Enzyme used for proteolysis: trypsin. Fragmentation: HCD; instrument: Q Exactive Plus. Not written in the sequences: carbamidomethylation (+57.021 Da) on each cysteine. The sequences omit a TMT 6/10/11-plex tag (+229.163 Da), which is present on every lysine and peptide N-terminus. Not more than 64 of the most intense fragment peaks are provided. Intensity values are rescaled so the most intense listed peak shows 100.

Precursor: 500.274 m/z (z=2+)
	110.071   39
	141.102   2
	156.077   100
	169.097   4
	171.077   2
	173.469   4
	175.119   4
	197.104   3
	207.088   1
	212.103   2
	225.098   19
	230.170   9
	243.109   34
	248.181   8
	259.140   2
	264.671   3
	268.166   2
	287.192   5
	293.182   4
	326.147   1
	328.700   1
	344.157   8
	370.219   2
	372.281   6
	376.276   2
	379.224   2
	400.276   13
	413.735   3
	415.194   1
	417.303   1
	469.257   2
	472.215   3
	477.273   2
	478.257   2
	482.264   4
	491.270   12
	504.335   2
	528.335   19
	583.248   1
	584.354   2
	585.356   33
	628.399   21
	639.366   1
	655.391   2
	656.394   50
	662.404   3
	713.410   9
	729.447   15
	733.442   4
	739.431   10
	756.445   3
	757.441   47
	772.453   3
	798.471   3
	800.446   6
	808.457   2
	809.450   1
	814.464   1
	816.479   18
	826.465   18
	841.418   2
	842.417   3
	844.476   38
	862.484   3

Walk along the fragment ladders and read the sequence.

Precursor neutral mass is 998.533 Da (m/z 500.274, charge state 2+).

y series, reading in from the C-terminus, initial value water plus a proton (19.018):
y1 156.077: +137.059 = H
y2 243.109: +87.032 = S
y3 344.157: +101.048 = T
y4 415.194: +71.037 = A
y5 472.215: +57.021 = G
Subtract the last y ion from the whole peptide (MH+): 527.33 = residues left unassigned

b-ion series, N-terminus onward, starting at 1.007 (a proton):
b1 287.192: +286.185 = G with the terminal +229.16
b2 400.276: +113.084 = L/I
b3 528.335: +128.059 = Q
b4 585.356: +57.021 = G
b5 656.394: +71.038 = A
b6 757.441: +101.047 = T
b7 844.476: +87.035 = S
From the last b ion to the whole peptide (MH+ - H2O): 137.05 = H

It matches GIQGATSH, which is 998.535 Da by calculation. These steps cannot tell L from I.

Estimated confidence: 99%
Identified fragments: 156.077: y1; 656.394: b5; 757.441: b6; 110.071: immonium H; 844.476: b7; 243.109: y2; 585.356: b4; 628.399: a5; 528.335: b3; 225.098: y2-H2O; 816.479: a7; 826.465: b7-H2O; 729.447: a6; 400.276: b2; 491.270: prec-H2O²⁺; 739.431: b6-H2O; 230.170: tag ion; 344.157: y3; 372.281: a2; 287.192: b1; 472.215: y5; 583.248: y6-NH3; 639.366: b5-NH3; 415.194: y4; 326.147: y3-H2O